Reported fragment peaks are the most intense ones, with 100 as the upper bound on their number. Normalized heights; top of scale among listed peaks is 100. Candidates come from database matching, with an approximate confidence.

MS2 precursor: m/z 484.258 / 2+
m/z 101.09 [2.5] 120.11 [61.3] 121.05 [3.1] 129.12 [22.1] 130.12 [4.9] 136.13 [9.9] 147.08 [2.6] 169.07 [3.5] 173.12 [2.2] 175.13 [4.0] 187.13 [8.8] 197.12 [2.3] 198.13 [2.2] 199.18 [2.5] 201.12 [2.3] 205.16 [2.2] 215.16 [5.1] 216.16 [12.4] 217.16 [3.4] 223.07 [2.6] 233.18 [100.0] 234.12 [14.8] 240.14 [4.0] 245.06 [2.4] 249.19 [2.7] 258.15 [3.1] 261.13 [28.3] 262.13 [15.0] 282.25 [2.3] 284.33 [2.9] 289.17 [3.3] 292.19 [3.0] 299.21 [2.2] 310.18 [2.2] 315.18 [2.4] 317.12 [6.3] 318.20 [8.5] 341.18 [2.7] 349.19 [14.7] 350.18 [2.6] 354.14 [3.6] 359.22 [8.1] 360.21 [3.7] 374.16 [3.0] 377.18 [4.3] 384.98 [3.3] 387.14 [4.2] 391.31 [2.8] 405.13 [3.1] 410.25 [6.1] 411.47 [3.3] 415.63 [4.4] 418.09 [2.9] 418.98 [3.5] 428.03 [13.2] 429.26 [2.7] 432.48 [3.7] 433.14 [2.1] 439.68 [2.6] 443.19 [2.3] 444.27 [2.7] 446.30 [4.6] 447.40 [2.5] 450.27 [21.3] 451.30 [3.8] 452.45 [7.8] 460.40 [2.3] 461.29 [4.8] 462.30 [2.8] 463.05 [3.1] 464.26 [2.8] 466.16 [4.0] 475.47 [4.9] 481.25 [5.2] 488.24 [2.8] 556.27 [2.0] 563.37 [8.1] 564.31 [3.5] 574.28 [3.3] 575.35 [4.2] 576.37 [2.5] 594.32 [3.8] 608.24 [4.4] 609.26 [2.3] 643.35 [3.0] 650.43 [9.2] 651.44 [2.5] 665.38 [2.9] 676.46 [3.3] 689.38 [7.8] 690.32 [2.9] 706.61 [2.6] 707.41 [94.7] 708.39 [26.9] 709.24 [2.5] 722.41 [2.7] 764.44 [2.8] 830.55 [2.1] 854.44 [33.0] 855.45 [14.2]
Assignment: LFGSITSKD 99%
Explained intensity: 58%
Cleavages seen: 7 of 8
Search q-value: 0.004
Protein: Large ribosomal subunit protein bL9 (rplI, B8I4B5)
Observed mass: 966.501 Da
Labelled peaks:
- imm. F, 120.11
- a2, 233.18
- b2, 261.13
- y2, 262.13
- b3, 318.20
- y3, 349.19
- y3 13C, 350.18
- y8++, 428.03
- y4, 450.27
- y4 13C, 451.30
- y5, 563.37
- y5 13C, 564.31
- y6, 650.43
- y6 13C, 651.44
- y7, 707.41
- y7 13C, 708.39
- y8, 854.44
- y8 13C, 855.45

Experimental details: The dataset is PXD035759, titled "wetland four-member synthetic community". The sample: organism: Ruminiclostridium cellulolyticum + Desulfovibrio vulgaris + Methanospirillum hungatei + Methanosaeta concilii; strain: H10 + Hildenborough + JF-1 + GP6; material: cells (quad-culture cell pellet); medium: modified VM medium with 10 g/L cellulose. Protease for the digest: trypsin. MS instrument: LTQ Orbitrap Elite | fragmentation: HCD. Fragment m/z values are accurate only to about 0.5.